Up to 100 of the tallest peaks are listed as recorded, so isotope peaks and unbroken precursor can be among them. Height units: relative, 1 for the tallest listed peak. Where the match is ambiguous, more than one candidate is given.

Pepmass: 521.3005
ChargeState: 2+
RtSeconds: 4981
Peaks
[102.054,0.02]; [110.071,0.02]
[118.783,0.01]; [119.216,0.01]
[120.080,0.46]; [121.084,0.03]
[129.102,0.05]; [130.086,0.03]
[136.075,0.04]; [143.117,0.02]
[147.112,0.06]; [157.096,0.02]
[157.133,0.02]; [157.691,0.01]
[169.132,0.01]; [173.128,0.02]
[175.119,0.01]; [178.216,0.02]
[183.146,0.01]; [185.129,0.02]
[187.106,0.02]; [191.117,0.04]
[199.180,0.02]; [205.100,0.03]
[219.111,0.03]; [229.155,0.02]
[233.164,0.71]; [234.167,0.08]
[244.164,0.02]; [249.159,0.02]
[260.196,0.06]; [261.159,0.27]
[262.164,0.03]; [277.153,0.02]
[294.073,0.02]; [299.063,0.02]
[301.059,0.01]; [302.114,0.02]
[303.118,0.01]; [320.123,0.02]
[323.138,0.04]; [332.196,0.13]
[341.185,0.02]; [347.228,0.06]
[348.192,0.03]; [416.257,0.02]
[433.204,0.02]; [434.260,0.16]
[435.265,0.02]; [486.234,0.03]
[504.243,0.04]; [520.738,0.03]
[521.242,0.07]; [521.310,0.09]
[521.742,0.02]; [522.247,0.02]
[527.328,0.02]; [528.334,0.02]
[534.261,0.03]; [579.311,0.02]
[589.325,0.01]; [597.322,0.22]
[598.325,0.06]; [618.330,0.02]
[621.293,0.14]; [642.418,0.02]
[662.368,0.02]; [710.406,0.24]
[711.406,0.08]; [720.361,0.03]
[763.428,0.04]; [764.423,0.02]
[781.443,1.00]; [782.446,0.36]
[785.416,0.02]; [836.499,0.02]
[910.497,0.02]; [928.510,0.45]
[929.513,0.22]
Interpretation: IFALYSSLK - 99%
Mods: none; Elemental formula: C51H80N10O13; Calculated monoisotopic mass: 1040.5906 Da; Matched intensity: 81%; Bond coverage: 8 of 8; Taxon: Homo sapiens; Observed mass: 1040.586 Da
Matched peaks: y1 (147.112), y2 (260.196), y3 (347.228), y4 (434.260), y5 (597.322), y6 (710.406), y7 (781.443), y8 (928.510), b2 (261.159), b3 (332.196), y1-H2O (129.102), y1-NH3 (130.086), y5-H2O (579.311), y7-H2O (763.428), y8-H2O (910.497), a2 (233.164), internal AL-CO (157.133), internal AL (185.129), internal FA-CO (191.117), internal FA (219.111), internal LY-CO (249.159), internal LY (277.153), internal ALY (348.192), immonium F (120.080), immonium Y (136.075), immonium F 13C (121.084), a2 13C (234.167), b2 13C (262.164), y4 13C (435.265), y5 13C (598.325), y6 13C (711.406), y7 13C (782.446), y8 13C (929.513)

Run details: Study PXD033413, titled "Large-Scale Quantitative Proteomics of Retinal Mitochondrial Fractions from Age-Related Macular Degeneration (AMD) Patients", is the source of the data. Sample origin: Homo sapiens. Sample conditions: material: retinal pigment epithelium, organelle-enriched fraction; clinical group: early AMD (Minnesota Grading System stage 2). Digestion enzyme: trypsin. Measured on Orbitrap Fusion Lumos.